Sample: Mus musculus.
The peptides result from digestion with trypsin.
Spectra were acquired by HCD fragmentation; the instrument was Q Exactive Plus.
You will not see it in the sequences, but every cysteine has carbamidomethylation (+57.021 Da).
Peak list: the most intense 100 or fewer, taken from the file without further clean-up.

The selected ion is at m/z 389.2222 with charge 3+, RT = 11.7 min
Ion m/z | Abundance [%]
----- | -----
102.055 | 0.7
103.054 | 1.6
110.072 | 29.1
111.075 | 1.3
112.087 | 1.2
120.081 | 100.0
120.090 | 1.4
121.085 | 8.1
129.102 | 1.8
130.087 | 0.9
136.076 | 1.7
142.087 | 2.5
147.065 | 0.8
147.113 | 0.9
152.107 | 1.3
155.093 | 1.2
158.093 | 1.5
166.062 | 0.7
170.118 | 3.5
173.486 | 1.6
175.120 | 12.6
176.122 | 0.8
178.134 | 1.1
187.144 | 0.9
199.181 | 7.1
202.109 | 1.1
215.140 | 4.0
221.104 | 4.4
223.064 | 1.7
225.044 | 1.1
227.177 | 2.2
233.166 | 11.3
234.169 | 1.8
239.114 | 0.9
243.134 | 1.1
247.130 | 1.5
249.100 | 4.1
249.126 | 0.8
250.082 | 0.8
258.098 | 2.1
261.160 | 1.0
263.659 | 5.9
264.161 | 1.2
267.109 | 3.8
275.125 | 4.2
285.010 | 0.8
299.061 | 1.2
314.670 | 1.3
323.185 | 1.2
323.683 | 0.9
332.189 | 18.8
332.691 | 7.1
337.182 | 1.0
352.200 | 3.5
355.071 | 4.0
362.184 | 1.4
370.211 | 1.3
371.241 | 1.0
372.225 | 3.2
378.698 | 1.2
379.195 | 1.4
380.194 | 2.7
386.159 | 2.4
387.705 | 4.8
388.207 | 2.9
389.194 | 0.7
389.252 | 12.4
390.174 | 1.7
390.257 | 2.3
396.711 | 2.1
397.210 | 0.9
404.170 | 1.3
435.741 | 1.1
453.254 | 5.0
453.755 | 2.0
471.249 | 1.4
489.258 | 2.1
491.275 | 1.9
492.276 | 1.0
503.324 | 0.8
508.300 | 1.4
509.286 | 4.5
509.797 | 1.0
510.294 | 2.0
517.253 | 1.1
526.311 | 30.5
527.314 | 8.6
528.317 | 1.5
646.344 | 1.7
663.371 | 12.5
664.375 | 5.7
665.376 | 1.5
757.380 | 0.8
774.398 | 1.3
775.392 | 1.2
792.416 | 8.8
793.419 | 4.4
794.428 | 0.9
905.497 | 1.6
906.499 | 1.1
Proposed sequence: FLLEHHK[+86.0368]R
Confidence: 90%
Theoretical neutral mass: 1164.6404 Da | Precursor mass error: +3.8 ppm | Intensity explained: 81% | Backbone bonds with an ion: 6 of 7 | Order not fixed by the main ion series: H6-K7
Fragment ions: imm F = 120.081, y3 = 526.311, imm H = 110.072, y4^2 = 332.189, y1 = 175.120, y4 = 663.371, a2 = 233.166, y5 = 792.416, y3 M+1 = 527.314, imm F M+1 = 121.085, y4^2 M+1 = 332.691, internal LL-CO = 199.181, y3^2 = 263.659, y4 M+1 = 664.375, y6^2 = 453.254, y3-NH3 = 509.286, y5 M+1 = 793.419, internal HH = 275.125, internal EH-H2O = 249.100, internal LE-CO = 215.140, internal EH = 267.109, internal HK[+86.0368] = 352.200, y2-NH3 = 372.225, internal LEH = 380.194, internal EHH-H2O = 386.159, internal LL = 227.177, internal HHK[+86.0368] = 489.258, y5^2 = 396.711, y3-NH3 M+1 = 510.294, y6^2 M+1 = 453.755, a2 M+1 = 234.169, y4-NH3 = 646.344, y6 = 905.497, y3 M+2 = 528.317, internal HH-CO = 247.130, y1-NH3 = 158.093, y4 M+2 = 665.376, y3-H2O = 508.300, internal LEH-H2O = 362.184, y5-H2O = 774.398, internal EHH = 404.170, imm H M+1 = 111.075, imm R-NH3 = 112.087, y3^2 M+1 = 264.161, y6 M+1 = 906.499, internal LE = 243.134, internal LEHH = 517.253, b2 = 261.160, y7^2 = 509.797, y2-H2O = 371.241, y5 M+2 = 794.428, y5^2 M+1 = 397.210, internal EH-CO = 239.114, y1 M+1 = 176.122, imm E = 102.055